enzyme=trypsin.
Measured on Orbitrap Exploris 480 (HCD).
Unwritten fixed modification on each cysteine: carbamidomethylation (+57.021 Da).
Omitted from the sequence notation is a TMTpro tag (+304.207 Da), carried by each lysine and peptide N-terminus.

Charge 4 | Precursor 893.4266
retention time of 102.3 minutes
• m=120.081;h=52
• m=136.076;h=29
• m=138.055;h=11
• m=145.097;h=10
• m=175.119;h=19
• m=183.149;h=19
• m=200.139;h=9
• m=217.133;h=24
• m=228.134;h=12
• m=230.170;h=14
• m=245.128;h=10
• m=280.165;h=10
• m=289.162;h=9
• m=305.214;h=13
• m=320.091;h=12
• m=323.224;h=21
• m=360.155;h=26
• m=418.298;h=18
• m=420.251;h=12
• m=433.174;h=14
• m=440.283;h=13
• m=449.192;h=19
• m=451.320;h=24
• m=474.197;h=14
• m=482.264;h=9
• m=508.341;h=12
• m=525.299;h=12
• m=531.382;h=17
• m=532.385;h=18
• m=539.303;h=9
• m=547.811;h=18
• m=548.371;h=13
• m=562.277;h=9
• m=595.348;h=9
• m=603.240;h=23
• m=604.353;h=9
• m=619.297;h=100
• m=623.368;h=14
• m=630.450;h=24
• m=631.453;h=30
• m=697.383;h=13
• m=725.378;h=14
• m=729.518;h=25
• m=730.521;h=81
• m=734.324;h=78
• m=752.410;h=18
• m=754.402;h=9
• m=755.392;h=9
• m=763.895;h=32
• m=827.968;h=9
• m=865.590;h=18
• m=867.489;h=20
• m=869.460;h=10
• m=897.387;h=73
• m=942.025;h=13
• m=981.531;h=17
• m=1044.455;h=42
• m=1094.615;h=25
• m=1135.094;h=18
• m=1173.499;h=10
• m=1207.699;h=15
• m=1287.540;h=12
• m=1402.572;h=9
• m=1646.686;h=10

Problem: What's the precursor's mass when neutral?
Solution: Subtract 1.00728 from the m/z and multiply the result by 4: 3569.677 Da.

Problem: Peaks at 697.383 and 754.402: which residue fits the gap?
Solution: The gap amounts to 57.019; the matching residue is glycine (G) at residue mass 57.021.

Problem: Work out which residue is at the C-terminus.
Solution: The residue is arginine (R).

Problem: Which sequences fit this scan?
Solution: TAGYGINILGM(+15.99)DPLSTPFDNEFYN(+0.98)GLCNR 0.90 / TAGYGINILGMDP(+15.99)LSTPFDNEFYN(+0.98)GLCNR 0.05

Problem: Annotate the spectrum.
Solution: y5 619.297 | y6 734.324 | y7 897.387 | imm. F 120.081 | y8 1044.455 | imm. Y 136.076 | PFD internal 360.155 | b8 1094.615 | PF-CO internal 217.133 | PFDNE internal 603.240 | b6 867.489 | y3 449.192 | y1 175.119 | b7 981.531 | b9 1207.699 | PFDN internal 474.197 | LGM(+15.99)D internal 433.174 | b4 697.383 | intact tag 305.214 | y10 1287.540 | GM(+15.99)D internal 320.091 | IN internal 228.134 | y13 1646.686 | y9 1173.499 | PF internal 245.128 | IN-CO internal 200.139 | y4 562.277 | y11 1402.572 | b5 754.402 | y2 289.162

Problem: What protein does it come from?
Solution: Complement component C9 (C9, P02748), residues 155 to 183.